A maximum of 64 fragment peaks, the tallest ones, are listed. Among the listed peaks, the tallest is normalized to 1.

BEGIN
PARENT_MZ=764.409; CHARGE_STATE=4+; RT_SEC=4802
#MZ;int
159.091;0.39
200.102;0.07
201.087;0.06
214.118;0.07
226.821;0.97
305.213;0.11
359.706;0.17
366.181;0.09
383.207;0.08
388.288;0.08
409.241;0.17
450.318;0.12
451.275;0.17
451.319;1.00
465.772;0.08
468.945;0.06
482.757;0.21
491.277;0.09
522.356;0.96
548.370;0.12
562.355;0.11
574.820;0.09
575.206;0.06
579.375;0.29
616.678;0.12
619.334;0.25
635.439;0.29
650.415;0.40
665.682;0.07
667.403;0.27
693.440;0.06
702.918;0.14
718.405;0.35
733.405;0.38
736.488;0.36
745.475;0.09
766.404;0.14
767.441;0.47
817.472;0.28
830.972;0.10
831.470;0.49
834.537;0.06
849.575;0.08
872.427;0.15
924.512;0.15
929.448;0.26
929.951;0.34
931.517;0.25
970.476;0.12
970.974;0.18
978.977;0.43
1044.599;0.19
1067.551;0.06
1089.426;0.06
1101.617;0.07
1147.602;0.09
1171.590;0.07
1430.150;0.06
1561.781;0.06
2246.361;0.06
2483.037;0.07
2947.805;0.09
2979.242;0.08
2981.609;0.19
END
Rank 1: [TMTpro]-GEQVVNIGSQDMNDEVWLTLAK[TMTpro]
Estimated probability: 99%
Other possibilities: n/a
Mods: a TMTpro tag on the N-terminus and a TMTpro tag on K22
Backbone bonds with an ion: 12 of 21
Matched peaks: 159.091 [W immonium], 305.213 [whole tag], 451.319 [y1], 491.277 [b2], 522.356 [y2], 619.334 [b3], 635.439 [y3], 718.405 [b4], 736.488 [y4], 817.472 [b5], 849.575 [y5], 931.517 [b6], 1044.599 [b7], 1101.617 [b8]

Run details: enzyme=trypsin. Instrument | Orbitrap Fusion Lumos.